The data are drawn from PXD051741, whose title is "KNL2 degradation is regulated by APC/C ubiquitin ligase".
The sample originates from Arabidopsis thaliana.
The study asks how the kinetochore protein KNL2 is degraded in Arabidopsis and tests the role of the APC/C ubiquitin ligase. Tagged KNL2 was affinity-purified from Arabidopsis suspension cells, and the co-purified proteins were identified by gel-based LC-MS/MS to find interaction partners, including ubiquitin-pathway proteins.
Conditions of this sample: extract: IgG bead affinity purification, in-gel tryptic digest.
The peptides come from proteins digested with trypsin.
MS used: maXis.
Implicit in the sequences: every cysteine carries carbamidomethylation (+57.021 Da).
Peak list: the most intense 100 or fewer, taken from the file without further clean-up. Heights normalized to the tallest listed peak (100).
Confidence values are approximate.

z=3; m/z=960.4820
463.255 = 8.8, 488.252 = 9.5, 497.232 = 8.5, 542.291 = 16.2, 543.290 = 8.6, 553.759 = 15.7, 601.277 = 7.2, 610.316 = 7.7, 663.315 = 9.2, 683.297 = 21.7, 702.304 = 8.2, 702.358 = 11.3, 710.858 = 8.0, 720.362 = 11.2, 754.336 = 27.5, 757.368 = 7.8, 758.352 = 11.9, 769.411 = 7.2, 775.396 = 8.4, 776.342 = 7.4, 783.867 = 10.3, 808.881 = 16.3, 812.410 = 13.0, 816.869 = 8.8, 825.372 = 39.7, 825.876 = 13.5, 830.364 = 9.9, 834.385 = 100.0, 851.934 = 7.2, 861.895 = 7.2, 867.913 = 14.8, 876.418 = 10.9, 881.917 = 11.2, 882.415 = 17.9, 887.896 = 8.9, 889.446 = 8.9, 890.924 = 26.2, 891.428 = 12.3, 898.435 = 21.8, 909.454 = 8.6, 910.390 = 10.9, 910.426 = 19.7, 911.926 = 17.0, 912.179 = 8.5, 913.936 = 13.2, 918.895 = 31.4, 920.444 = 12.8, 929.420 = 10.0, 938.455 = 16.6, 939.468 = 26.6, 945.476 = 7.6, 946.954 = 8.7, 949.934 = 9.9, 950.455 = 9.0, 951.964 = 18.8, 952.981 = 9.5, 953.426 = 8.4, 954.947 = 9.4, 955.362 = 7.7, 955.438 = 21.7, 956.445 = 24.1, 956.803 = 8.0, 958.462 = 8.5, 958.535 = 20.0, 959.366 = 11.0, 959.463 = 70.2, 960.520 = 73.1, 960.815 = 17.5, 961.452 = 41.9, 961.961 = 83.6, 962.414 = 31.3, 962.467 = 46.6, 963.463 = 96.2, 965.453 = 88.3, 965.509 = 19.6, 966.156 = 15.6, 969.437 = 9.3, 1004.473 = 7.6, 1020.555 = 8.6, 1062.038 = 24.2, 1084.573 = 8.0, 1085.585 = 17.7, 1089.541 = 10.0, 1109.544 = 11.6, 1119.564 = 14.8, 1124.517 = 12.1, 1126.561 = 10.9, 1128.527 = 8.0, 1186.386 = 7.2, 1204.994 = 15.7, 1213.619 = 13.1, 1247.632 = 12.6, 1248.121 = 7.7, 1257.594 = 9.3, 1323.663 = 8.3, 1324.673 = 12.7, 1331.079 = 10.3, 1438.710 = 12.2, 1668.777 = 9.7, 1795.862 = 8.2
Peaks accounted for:
497.232	b6-H2O
610.316	b7-H2O
702.358	y6
757.368	b8
898.435	b18^2
946.954	b19^2
1062.038	y20^2
1084.573	y10
1089.541	b22^2
1126.561	y21^2
1213.619	y11
1247.632	y23^2
1795.862	b18
Match: GGGTIELEPSLTHSSTVEPTLAPMAVER (confidence 0.90)
Error: -4.9 ppm
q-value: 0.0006
Neutral mass: 2878.424 Da
Order taken from the database: G1-I5, E6-L7, P9-V17, T20-A22, P23-R28